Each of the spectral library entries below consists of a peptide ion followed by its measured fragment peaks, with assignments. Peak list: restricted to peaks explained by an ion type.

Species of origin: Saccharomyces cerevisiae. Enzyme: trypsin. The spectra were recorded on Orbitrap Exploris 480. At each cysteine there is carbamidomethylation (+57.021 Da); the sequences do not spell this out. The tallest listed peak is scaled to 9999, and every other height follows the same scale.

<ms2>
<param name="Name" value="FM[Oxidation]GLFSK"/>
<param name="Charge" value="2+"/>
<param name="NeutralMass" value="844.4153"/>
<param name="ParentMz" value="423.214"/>
<MZ>120.081 129.102 130.087 143.118 147.113 171.114 216.134 231.113 234.145 295.111 318.146 352.135 381.213 391.217 551.319 634.354 698.354</MZ>
<abundance>9999 1291 447 206 625 190 311 371 871 168 247 202 619 483 1516 920 607</abundance>
<assignment>"immonium F" "y1-H2O" "y1-NH3" "internal GL-CO" "y1" "internal GL" "y2-H2O" "b2-CH4SO" "y2" "b2" "internal M[Oxidation]GL" "b3" "y3" "parent-CH4SO++" "y5" "y6-CH4SO" "y6"</assignment>
</ms2>
Reliability: almost certain, 99%

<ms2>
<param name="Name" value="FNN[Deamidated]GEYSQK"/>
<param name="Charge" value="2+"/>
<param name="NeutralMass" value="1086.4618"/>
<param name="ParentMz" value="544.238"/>
<MZ>101.071 102.055 120.081 129.102 130.086 136.076 147.113 216.098 230.077 234.123 245.093 257.162 258.146 262.121 275.173 302.098 344.193 360.122 362.203 377.149 417.147 507.256 525.264 654.315 711.329 808.334 809.331 826.357 923.377 940.402</MZ>
<abundance>409 323 9999 1179 437 456 743 180 282 418 793 289 586 749 540 289 187 225 1338 180 213 160 1413 440 1647 161 240 2605 1021 1705</abundance>
<assignment>"immonium Q" "immonium E" "immonium F" "y1-H2O" "y1-NH3" "immonium Y" "y1" "internal SQ" "internal NN[Deamidated]" "a2" "b2-NH3" "y2-H2O" "y2-NH3" "b2" "y2" "internal N[Deamidated]GE" "y3-H2O" "b3-NH3" "y3" "b3" "b4-NH3" "y4-H2O" "y4" "y5" "y6" "y7-H2O" "y7-NH3" "y7" "y8-NH3" "y8"</assignment>
</ms2>
Reliability: almost certain, 99%

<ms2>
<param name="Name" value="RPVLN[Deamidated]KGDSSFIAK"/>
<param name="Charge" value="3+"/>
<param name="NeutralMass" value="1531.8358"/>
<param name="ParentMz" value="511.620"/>
<MZ>120.081 129.102 129.115 130.086 147.113 185.129 200.140 201.123 218.150 235.107 254.161 331.236 353.229 383.731 438.318 441.248 466.310 476.757 484.765 505.615 519.279 528.278 564.318 581.341 592.808 601.812 649.353 652.371 709.437 767.390 824.415</MZ>
<abundance>2259 9999 570 3366 4606 417 928 724 2632 427 654 677 1985 850 1269 1310 1904 489 522 1215 628 669 529 5746 1594 1466 545 1349 971 1293 4162</abundance>
<assignment>"immonium F" "y1-H2O" "a1" "y1-NH3" "y1" "internal IA" "y2-H2O" "y2-NH3" "y2" "internal SF" "b2" "y3" "b3" "b7++" "a4" "b8++" "b4" "y9++" "b9++" "parent-H2O+++" "b10-H2O++" "b10++" "b5-NH3" "b5" "b11-H2O++" "b11++" "b12-H2O++" "y6" "b6" "y7" "y8"</assignment>
</ms2>
Reliability: almost certain, 99%

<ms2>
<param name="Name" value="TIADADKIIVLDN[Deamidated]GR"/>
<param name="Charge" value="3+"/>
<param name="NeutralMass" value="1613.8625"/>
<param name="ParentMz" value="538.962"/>
<MZ>158.093 175.119 185.165 187.072 187.144 213.161 215.139 232.141 244.128 347.167 373.136 428.249 462.193 575.279 674.346 700.874 787.429 828.447 900.518</MZ>
<abundance>336 1346 1273 669 9999 866 2363 3947 793 1977 784 420 1621 2054 2998 2240 4606 1411 2507</abundance>
<assignment>"y1-NH3" "y1" "internal IV-CO" "internal AD" "a2" "internal IV" "b2" "y2" "internal DK" "y3" "internal ADAD" "internal ADKI" "y4" "y5" "y6" "y13++" "y7" "b8" "y8"</assignment>
</ms2>
Reliability: almost certain, 99%